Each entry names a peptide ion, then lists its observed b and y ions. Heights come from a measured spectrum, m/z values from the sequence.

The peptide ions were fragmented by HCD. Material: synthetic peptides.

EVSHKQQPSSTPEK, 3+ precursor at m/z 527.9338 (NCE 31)
moz: 147.113 | height: 29 | ion: y1
moz: 229.118 | height: 9 | ion: b2
moz: 276.155 | height: 3 | ion: y2
moz: 316.150 | height: 2 | ion: b3
moz: 373.190 | height: 55 | ion: y7^2
moz: 419.214 | height: 11 | ion: b7^2
moz: 453.209 | height: 3 | ion: b4
moz: 467.741 | height: 3 | ion: b8^2
moz: 474.256 | height: 5 | ion: y4
moz: 511.257 | height: 6 | ion: b9^2
moz: 561.288 | height: 18 | ion: y5
moz: 565.296 | height: 19 | ion: y10^2
moz: 581.304 | height: 3 | ion: b5
moz: 605.297 | height: 8 | ion: b11^2
moz: 633.826 | height: 24 | ion: y11^2
moz: 648.320 | height: 26 | ion: y6
moz: 653.823 | height: 4 | ion: b12^2
moz: 677.341 | height: 70 | ion: y12^2
moz: 718.344 | height: 11 | ion: b13^2
moz: 726.876 | height: 3 | ion: y13^2
moz: 745.373 | height: 100 | ion: y7
moz: 837.421 | height: 11 | ion: b7
moz: 873.431 | height: 4 | ion: y8
moz: 1001.490 | height: 5 | ion: y9
moz: 1129.585 | height: 5 | ion: y10

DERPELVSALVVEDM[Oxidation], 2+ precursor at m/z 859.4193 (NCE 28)
moz: 166.053 | height: 100 | ion: y1
moz: 281.080 | height: 94 | ion: y2
moz: 410.123 | height: 35 | ion: y3
moz: 499.251 | height: 10 | ion: b9^2
moz: 509.191 | height: 49 | ion: y4
moz: 555.793 | height: 27 | ion: b10^2
moz: 605.327 | height: 19 | ion: b11^2
moz: 608.260 | height: 14 | ion: y5
moz: 839.426 | height: 17 | ion: b7
moz: 997.495 | height: 36 | ion: b9
moz: 1110.579 | height: 37 | ion: b10
moz: 1209.647 | height: 61 | ion: b11
moz: 1308.716 | height: 41 | ion: b12
moz: 1437.758 | height: 26 | ion: b13

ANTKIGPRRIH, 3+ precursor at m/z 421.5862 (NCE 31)
moz: 156.077 | height: 3 | ion: y1
moz: 186.087 | height: 15 | ion: b2
moz: 269.161 | height: 1 | ion: y2
moz: 287.135 | height: 2 | ion: b3
moz: 339.712 | height: 1 | ion: y5^2
moz: 368.222 | height: 11 | ion: y6^2
moz: 424.764 | height: 25 | ion: y7^2
moz: 425.262 | height: 13 | ion: y3
moz: 488.812 | height: 39 | ion: y8^2
moz: 497.799 | height: 1 | ion: b9^2
moz: 539.336 | height: 100 | ion: y9^2
moz: 554.341 | height: 2 | ion: b10^2
moz: 596.357 | height: 33 | ion: y10^2

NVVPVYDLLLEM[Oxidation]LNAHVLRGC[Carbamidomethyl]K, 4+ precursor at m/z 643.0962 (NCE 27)
moz: 214.119 | height: 46 | ion: b2
moz: 313.187 | height: 29 | ion: b3
moz: 519.606 | height: 4 | ion: y13^3
moz: 520.266 | height: 3 | ion: y4
moz: 557.301 | height: 3 | ion: y14^3
moz: 584.324 | height: 3 | ion: y10^2
moz: 657.842 | height: 8 | ion: y11^2
moz: 722.363 | height: 21 | ion: y12^2
moz: 753.066 | height: 100 | ion: y19^3
moz: 778.905 | height: 27 | ion: y13^2
moz: 786.089 | height: 58 | ion: y20^3
moz: 835.447 | height: 18 | ion: y14^2
moz: 891.990 | height: 5 | ion: y15^2
moz: 900.483 | height: 4 | ion: b8
moz: 949.503 | height: 6 | ion: y16^2
moz: 1031.035 | height: 29 | ion: y17^2
moz: 1080.569 | height: 9 | ion: y18^2

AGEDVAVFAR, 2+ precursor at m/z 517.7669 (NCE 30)
moz: 129.066 | height: 13 | ion: b2
moz: 175.119 | height: 8 | ion: y1
moz: 246.156 | height: 6 | ion: y2
moz: 258.108 | height: 13 | ion: b3
moz: 373.135 | height: 24 | ion: b4
moz: 389.216 | height: 1 | ion: y7^2
moz: 393.224 | height: 30 | ion: y3
moz: 453.738 | height: 1 | ion: y8^2
moz: 472.204 | height: 7 | ion: b5
moz: 492.293 | height: 37 | ion: y4
moz: 543.241 | height: 4 | ion: b6
moz: 563.330 | height: 100 | ion: y5
moz: 642.309 | height: 1 | ion: b7
moz: 662.398 | height: 27 | ion: y6
moz: 777.425 | height: 39 | ion: y7
moz: 906.468 | height: 5 | ion: y8
moz: 963.489 | height: 6 | ion: y9

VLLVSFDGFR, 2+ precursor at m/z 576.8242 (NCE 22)
moz: 175.119 | height: 1 | ion: y1
moz: 213.160 | height: 100 | ion: b2
moz: 322.187 | height: 1 | ion: y2
moz: 326.244 | height: 62 | ion: b3
moz: 364.672 | height: 1 | ion: y6^2
moz: 379.209 | height: 6 | ion: y3
moz: 414.206 | height: 1 | ion: y7^2
moz: 425.312 | height: 22 | ion: b4
moz: 470.748 | height: 26 | ion: y8^2
moz: 494.236 | height: 7 | ion: y4
moz: 512.344 | height: 4 | ion: b5
moz: 527.290 | height: 6 | ion: y9^2
moz: 641.304 | height: 19 | ion: y5
moz: 659.413 | height: 1 | ion: b6
moz: 728.336 | height: 96 | ion: y6
moz: 774.440 | height: 1 | ion: b7
moz: 827.405 | height: 64 | ion: y7
moz: 831.461 | height: 1 | ion: b8
moz: 940.489 | height: 77 | ion: y8
moz: 978.529 | height: 1 | ion: b9
moz: 1053.573 | height: 4 | ion: y9

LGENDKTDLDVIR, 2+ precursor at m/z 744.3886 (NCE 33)
moz: 171.113 | height: 19 | ion: b2
moz: 175.119 | height: 34 | ion: y1
moz: 288.203 | height: 11 | ion: y2
moz: 300.155 | height: 13 | ion: b3
moz: 387.271 | height: 51 | ion: y3
moz: 414.198 | height: 6 | ion: b4
moz: 480.280 | height: 12 | ion: y8^2
moz: 502.298 | height: 18 | ion: y4
moz: 529.225 | height: 15 | ion: b5
moz: 537.793 | height: 7 | ion: y9^2
moz: 551.257 | height: 3 | ion: b10^2
moz: 594.815 | height: 32 | ion: y10^2
moz: 600.791 | height: 1 | ion: b11^2
moz: 615.382 | height: 45 | ion: y5
moz: 657.320 | height: 6 | ion: b6
moz: 659.336 | height: 16 | ion: y11^2
moz: 687.847 | height: 64 | ion: y12^2
moz: 730.409 | height: 44 | ion: y6
moz: 758.368 | height: 6 | ion: b7
moz: 831.457 | height: 100 | ion: y7
moz: 873.395 | height: 10 | ion: b8
moz: 959.552 | height: 42 | ion: y8
moz: 986.479 | height: 2 | ion: b9
moz: 1074.579 | height: 27 | ion: y9
moz: 1101.506 | height: 11 | ion: b10
moz: 1188.622 | height: 14 | ion: y10
moz: 1200.574 | height: 5 | ion: b11
moz: 1313.658 | height: 2 | ion: b12
moz: 1317.664 | height: 2 | ion: y11
moz: 1374.686 | height: 4 | ion: y12

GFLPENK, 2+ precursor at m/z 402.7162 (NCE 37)
moz: 147.113 | height: 18 | ion: y1
moz: 205.097 | height: 44 | ion: b2
moz: 244.129 | height: 41 | ion: y4^2
moz: 261.156 | height: 100 | ion: y2
moz: 318.181 | height: 1 | ion: b3
moz: 390.198 | height: 19 | ion: y3
moz: 487.251 | height: 83 | ion: y4
moz: 600.335 | height: 9 | ion: y5

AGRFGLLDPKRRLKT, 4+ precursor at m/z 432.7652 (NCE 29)
moz: 120.066 | height: 1 | ion: y1
moz: 129.066 | height: 1 | ion: b2
moz: 143.087 | height: 1 | ion: b3^2
moz: 245.132 | height: 1 | ion: b5^2
moz: 248.160 | height: 1 | ion: y2
moz: 285.167 | height: 3 | ion: b3
moz: 300.203 | height: 19 | ion: y7^3
moz: 301.674 | height: 2 | ion: b6^2
moz: 337.227 | height: 1 | ion: y5^2
moz: 338.545 | height: 1 | ion: y8^3
moz: 358.216 | height: 1 | ion: b7^2
moz: 361.245 | height: 1 | ion: y3
moz: 376.240 | height: 4 | ion: y9^3
moz: 401.275 | height: 1 | ion: y6^2
moz: 413.935 | height: 1 | ion: y10^3
moz: 415.730 | height: 1 | ion: b8^2
moz: 432.235 | height: 1 | ion: b4
moz: 449.801 | height: 100 | ion: y7^2
moz: 481.965 | height: 1 | ion: y12^3
moz: 489.257 | height: 15 | ion: b5
moz: 507.314 | height: 23 | ion: y8^2
moz: 517.346 | height: 1 | ion: y4
moz: 533.998 | height: 2 | ion: y13^3
moz: 536.998 | height: 1 | ion: b14^3
moz: 553.006 | height: 39 | ion: y14^3
moz: 563.856 | height: 37 | ion: y9^2
moz: 602.341 | height: 16 | ion: b6
moz: 620.398 | height: 4 | ion: y10^2
moz: 648.909 | height: 2 | ion: y11^2
moz: 715.425 | height: 1 | ion: b7
moz: 722.443 | height: 1 | ion: y12^2
moz: 830.452 | height: 5 | ion: b8

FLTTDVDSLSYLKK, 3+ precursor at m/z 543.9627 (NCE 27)
moz: 147.113 | height: 7 | ion: y1
moz: 261.160 | height: 19 | ion: b2
moz: 275.208 | height: 4 | ion: y2
moz: 319.697 | height: 1 | ion: y5^2
moz: 362.207 | height: 2 | ion: b3
moz: 376.239 | height: 2 | ion: y6^2
moz: 388.292 | height: 2 | ion: y3
moz: 419.755 | height: 2 | ion: y7^2
moz: 526.803 | height: 2 | ion: y9^2
moz: 551.355 | height: 3 | ion: y4
moz: 584.316 | height: 7 | ion: y10^2
moz: 634.840 | height: 15 | ion: y11^2
moz: 638.387 | height: 9 | ion: y5
moz: 677.350 | height: 3 | ion: b6
moz: 685.364 | height: 100 | ion: y12^2
moz: 741.906 | height: 15 | ion: y13^2
moz: 838.503 | height: 6 | ion: y7
moz: 953.530 | height: 10 | ion: y8
moz: 1052.599 | height: 3 | ion: y9
moz: 1167.626 | height: 6 | ion: y10

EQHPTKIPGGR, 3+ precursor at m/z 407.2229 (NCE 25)
moz: 175.119 | height: 1 | ion: y1
moz: 193.611 | height: 46 | ion: y4^2
moz: 232.140 | height: 1 | ion: y2
moz: 250.153 | height: 3 | ion: y5^2
moz: 258.108 | height: 2 | ion: b2
moz: 289.162 | height: 9 | ion: y3
moz: 314.200 | height: 1 | ion: y6^2
moz: 361.185 | height: 1 | ion: b6^2
moz: 364.724 | height: 1 | ion: y7^2
moz: 386.215 | height: 100 | ion: y4
moz: 395.167 | height: 9 | ion: b3
moz: 413.251 | height: 18 | ion: y8^2
moz: 417.727 | height: 5 | ion: b7^2
moz: 466.253 | height: 1 | ion: b8^2
moz: 481.780 | height: 8 | ion: y9^2
moz: 492.220 | height: 1 | ion: b4
moz: 499.299 | height: 4 | ion: y5
moz: 545.809 | height: 1 | ion: y10^2
moz: 593.268 | height: 2 | ion: b5
moz: 627.394 | height: 2 | ion: y6
moz: 721.363 | height: 10 | ion: b6
moz: 728.441 | height: 2 | ion: y7
moz: 825.494 | height: 1 | ion: y8
moz: 834.447 | height: 3 | ion: b7

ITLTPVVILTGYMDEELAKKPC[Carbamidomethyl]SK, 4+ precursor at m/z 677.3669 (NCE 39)
moz: 147.113 | height: 15 | ion: y1
moz: 215.139 | height: 44 | ion: b2
moz: 234.145 | height: 7 | ion: y2
moz: 328.223 | height: 5 | ion: b3
moz: 394.175 | height: 11 | ion: y3
moz: 429.271 | height: 14 | ion: b4
moz: 491.228 | height: 100 | ion: y4
moz: 526.324 | height: 6 | ion: b5
moz: 530.795 | height: 6 | ion: y9^2
moz: 619.323 | height: 36 | ion: y5
moz: 625.392 | height: 13 | ion: b6
moz: 652.829 | height: 13 | ion: y11^2
moz: 718.350 | height: 13 | ion: y12^2
moz: 724.460 | height: 21 | ion: b7
moz: 747.418 | height: 15 | ion: y6
moz: 799.881 | height: 10 | ion: y13^2
moz: 818.455 | height: 22 | ion: y7
moz: 828.392 | height: 21 | ion: y14^2
moz: 837.544 | height: 4 | ion: b8
moz: 878.916 | height: 23 | ion: y15^2
moz: 931.539 | height: 17 | ion: y8
moz: 935.458 | height: 8 | ion: y16^2
moz: 1060.582 | height: 7 | ion: y9
moz: 1189.625 | height: 8 | ion: y10
moz: 1304.651 | height: 11 | ion: y11

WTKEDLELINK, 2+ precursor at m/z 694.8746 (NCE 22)
moz: 147.113 | height: 14 | ion: y1
moz: 261.156 | height: 52 | ion: y2
moz: 288.134 | height: 25 | ion: b2
moz: 374.240 | height: 11 | ion: y3
moz: 416.229 | height: 7 | ion: b3
moz: 487.324 | height: 15 | ion: y4
moz: 545.272 | height: 14 | ion: b4
moz: 551.311 | height: 100 | ion: y9^2
moz: 601.835 | height: 35 | ion: y10^2
moz: 616.366 | height: 9 | ion: y5
moz: 660.299 | height: 16 | ion: b5
moz: 729.451 | height: 11 | ion: y6
moz: 844.477 | height: 21 | ion: y7
moz: 902.425 | height: 16 | ion: b7
moz: 973.520 | height: 44 | ion: y8
moz: 1015.509 | height: 19 | ion: b8
moz: 1101.615 | height: 47 | ion: y9
moz: 1128.594 | height: 32 | ion: b9
moz: 1202.663 | height: 9 | ion: y10
moz: 1242.636 | height: 11 | ion: b10

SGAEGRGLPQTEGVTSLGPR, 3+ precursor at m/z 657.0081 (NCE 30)
moz: 145.061 | height: 12 | ion: b2
moz: 175.119 | height: 5 | ion: y1
moz: 216.098 | height: 9 | ion: b3
moz: 272.172 | height: 6 | ion: y2
moz: 315.682 | height: 2 | ion: y6^2
moz: 329.193 | height: 27 | ion: y3
moz: 345.140 | height: 3 | ion: b4
moz: 364.688 | height: 5 | ion: b8^2
moz: 413.214 | height: 15 | ion: b9^2
moz: 442.277 | height: 13 | ion: y4
moz: 477.244 | height: 13 | ion: b10^2
moz: 508.772 | height: 2 | ion: y10^2
moz: 527.767 | height: 10 | ion: b11^2
moz: 529.309 | height: 27 | ion: y5
moz: 558.263 | height: 4 | ion: b6
moz: 572.801 | height: 2 | ion: y11^2
moz: 592.289 | height: 6 | ion: b12^2
moz: 615.284 | height: 6 | ion: b7
moz: 620.799 | height: 11 | ion: b13^2
moz: 621.328 | height: 28 | ion: y12^2
moz: 630.357 | height: 73 | ion: y6
moz: 670.334 | height: 3 | ion: b14^2
moz: 720.857 | height: 3 | ion: b15^2
moz: 728.369 | height: 100 | ion: b8
moz: 764.374 | height: 2 | ion: b16^2
moz: 786.447 | height: 82 | ion: y8
moz: 812.942 | height: 9 | ion: y16^2
moz: 825.421 | height: 3 | ion: b9
moz: 877.463 | height: 8 | ion: y17^2
moz: 897.953 | height: 3 | ion: b19^2
moz: 912.982 | height: 5 | ion: y18^2
moz: 915.489 | height: 31 | ion: y9
moz: 941.492 | height: 3 | ion: y19^2
moz: 953.480 | height: 18 | ion: b10
moz: 1016.537 | height: 32 | ion: y10
moz: 1054.528 | height: 4 | ion: b11
moz: 1144.596 | height: 3 | ion: y11
moz: 1183.570 | height: 3 | ion: b12
moz: 1240.592 | height: 6 | ion: b13
moz: 1241.648 | height: 5 | ion: y12